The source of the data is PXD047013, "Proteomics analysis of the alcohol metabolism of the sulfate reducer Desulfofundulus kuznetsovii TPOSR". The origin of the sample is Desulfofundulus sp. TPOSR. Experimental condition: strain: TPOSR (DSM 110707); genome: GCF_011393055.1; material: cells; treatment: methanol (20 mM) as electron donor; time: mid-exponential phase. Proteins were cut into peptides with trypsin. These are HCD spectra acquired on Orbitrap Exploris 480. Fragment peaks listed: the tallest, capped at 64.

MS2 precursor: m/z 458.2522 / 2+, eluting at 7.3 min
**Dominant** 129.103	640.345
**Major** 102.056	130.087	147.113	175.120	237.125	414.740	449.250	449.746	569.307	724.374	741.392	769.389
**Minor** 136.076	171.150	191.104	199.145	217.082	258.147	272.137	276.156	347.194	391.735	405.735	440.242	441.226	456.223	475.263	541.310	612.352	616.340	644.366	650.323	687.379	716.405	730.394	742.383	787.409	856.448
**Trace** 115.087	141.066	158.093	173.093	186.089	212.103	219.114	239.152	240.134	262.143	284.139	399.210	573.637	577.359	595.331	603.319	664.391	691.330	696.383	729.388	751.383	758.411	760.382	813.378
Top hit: RDPSLAEK - 0.99
PTMs: none
Precursor error: +8.4 ppm
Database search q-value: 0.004
Protein: Trehalose synthase (ADP-glucose) (SAMN02745219_00154, A0A1M6AI09)
Fragment assignments: 102.056 is imm E; 129.103 is y(1)-18; 130.087 is y(1)-17; 147.113 is y(1); 258.147 is y(2)-18; 272.137 is b(2); 276.156 is y(2); 347.194 is y(3); 456.223 is b(4); 541.310 is a(5); 569.307 is b(5); 612.352 is a(6); 640.345 is b(6); 644.366 is y(6); 741.392 is a(7); 751.383 is b(7)-18; 769.389 is b(7)